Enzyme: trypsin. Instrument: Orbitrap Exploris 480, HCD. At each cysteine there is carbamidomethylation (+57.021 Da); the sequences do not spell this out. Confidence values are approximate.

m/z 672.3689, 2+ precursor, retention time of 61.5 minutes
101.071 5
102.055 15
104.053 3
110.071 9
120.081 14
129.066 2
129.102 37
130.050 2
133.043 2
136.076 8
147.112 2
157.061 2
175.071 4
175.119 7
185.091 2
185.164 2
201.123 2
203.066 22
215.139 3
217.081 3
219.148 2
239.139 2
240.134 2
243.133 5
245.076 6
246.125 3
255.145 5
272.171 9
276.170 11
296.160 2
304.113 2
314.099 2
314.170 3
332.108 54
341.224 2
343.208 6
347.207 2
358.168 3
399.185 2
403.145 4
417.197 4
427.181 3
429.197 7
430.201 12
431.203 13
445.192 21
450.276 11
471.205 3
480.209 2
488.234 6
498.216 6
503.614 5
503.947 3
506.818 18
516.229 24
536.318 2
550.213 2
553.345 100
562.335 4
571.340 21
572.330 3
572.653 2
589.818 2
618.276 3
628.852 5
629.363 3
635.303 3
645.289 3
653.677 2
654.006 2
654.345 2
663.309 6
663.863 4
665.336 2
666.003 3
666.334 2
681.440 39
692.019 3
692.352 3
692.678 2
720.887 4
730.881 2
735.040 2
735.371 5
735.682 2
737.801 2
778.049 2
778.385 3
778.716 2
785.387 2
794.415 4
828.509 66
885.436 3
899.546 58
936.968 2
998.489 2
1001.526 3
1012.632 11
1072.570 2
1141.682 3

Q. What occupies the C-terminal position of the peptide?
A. Arginine, R.

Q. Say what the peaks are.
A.
| m/z | ion |
|---|---|
| 175.12 | y1 +R |
| 272.17 | y2 +P |
| 343.21 | y3 +A |
| 553.35 | y5 +PI |
| 681.44 | y6 +K |
| 341.22 | y6^2 |
| 828.51 | y7 +F |
| 899.55 | y8 +A |
| 450.28 | y8^2 |
| 1012.63 | y9 +L |
| 506.82 | y9^2 |
| 571.34 | y10^2 +E |
| 628.85 | y11^2 +D |
| 203.07 | b2 +SD |
| 332.11 | b3 +E |
| 445.19 | b4 +L |
| 516.23 | b5 +A |
| 1001.53 | b9 |
| 1072.57 | b10 +A |
| 255.15 | y2-NH3 |
| 536.32 | y5-NH3 |
| 562.34 | y10-H2O^2 |
| 314.10 | b3-H2O |
| 427.18 | b4-H2O |
| 498.22 | b5-H2O |
| 645.29 | b6-H2O |
| 175.07 | a2 |
| 304.11 | a3 |
| 417.20 | a4 |
| 488.23 | a5 |
| 215.14 | internal-EL-CO |
| 217.08 | internal-DE-CO |
| 243.13 | internal-EL |
| 245.08 | internal-DE |
| 276.17 | internal-FK |
| 296.16 | internal-ELA-H2O |
| 314.17 | internal-ELA |
| 347.21 | internal-AFK |
| 429.20 | internal-DELA |
| 102.06 | immonium E |
| 120.08 | immonium F |

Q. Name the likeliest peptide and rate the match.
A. SDELAFKPIAPR (very strong)

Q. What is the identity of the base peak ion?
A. m/z 553.345, ion y5, the last 5 residues (PIAPR), charge 1+.

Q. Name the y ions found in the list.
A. y1, y2, y3, y5, y6, y7, y8, y9, y10 and y11.

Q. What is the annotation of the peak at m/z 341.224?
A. The ion y6^2 gives the peak at m/z 341.224; it corresponds to the last 6 residues (KPIAPR), charge 2+.